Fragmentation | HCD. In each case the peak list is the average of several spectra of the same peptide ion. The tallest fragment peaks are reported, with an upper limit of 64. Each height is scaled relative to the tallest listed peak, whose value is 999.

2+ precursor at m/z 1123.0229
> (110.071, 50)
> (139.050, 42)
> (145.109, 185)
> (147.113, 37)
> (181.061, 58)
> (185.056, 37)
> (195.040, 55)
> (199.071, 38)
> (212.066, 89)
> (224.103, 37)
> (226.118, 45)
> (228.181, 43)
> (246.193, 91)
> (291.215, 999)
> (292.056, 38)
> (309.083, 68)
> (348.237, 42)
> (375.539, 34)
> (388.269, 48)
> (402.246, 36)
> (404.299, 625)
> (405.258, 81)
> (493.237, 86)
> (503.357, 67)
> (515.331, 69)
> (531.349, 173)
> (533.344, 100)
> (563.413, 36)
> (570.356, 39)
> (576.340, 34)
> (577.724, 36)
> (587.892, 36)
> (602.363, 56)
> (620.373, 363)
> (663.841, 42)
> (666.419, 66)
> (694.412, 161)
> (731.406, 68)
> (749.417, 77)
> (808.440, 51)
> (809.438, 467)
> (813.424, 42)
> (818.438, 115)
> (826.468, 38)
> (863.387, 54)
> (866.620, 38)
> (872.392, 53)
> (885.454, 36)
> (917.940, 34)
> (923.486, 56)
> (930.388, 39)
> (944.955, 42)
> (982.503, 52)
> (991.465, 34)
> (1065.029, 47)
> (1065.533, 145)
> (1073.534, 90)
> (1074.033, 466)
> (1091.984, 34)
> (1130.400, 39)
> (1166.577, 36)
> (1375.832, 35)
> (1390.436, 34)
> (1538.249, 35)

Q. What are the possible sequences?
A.
#1 (itraq4)-NK(itraq4)YDNNEYS(ph)ESEIK(itraq4) | secure

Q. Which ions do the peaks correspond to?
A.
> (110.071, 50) ?
> (139.050, 42) ?
> (145.109, 185) whole tag
> (147.113, 37) ?
> (181.061, 58) ?
> (185.056, 37) ?
> (195.040, 55) ?
> (199.071, 38) ?
> (212.066, 89) ?
> (224.103, 37) ?
> (226.118, 45) ?
> (228.181, 43) ?
> (246.193, 91) ?
> (291.215, 999) y1
> (292.056, 38) ?
> (309.083, 68) ?
> (348.237, 42) ?
> (375.539, 34) ?
> (388.269, 48) ?
> (402.246, 36) ?
> (404.299, 625) y2
> (405.258, 81) ?
> (493.237, 86) ?
> (503.357, 67) a2
> (515.331, 69) y3-H2O
> (531.349, 173) b2
> (533.344, 100) y3
> (563.413, 36) ?
> (570.356, 39) ?
> (576.340, 34) ?
> (577.724, 36) ?
> (587.892, 36) ?
> (602.363, 56) y4-H2O
> (620.373, 363) y4
> (663.841, 42) ?
> (666.419, 66) a3
> (694.412, 161) b3
> (731.406, 68) y5-H2O
> (749.417, 77) y5
> (808.440, 51) ?
> (809.438, 467) b4
> (813.424, 42) ?
> (818.438, 115) y6-H3PO4
> (826.468, 38) ?
> (863.387, 54) ?
> (866.620, 38) ?
> (872.392, 53) b12-H3PO4++
> (885.454, 36) ?
> (917.940, 34) ?
> (923.486, 56) b5
> (930.388, 39) ?
> (944.955, 42) y13-H3PO4++
> (982.503, 52) ?
> (991.465, 34) ?
> (1065.029, 47) ?
> (1065.533, 145) ?
> (1073.534, 90) ?
> (1074.033, 466) parent-H3PO4++
> (1091.984, 34) ?
> (1130.400, 39) ?
> (1166.577, 36) b7
> (1375.832, 35) ?
> (1390.436, 34) ?
> (1538.249, 35) ?

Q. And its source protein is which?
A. Protein DOP1 homolog PFC0245c (PFC0245c, O97239), residues 982 to 995.

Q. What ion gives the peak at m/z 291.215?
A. The ion y1 accounts for m/z 291.215: the last residue (K), charge 1+.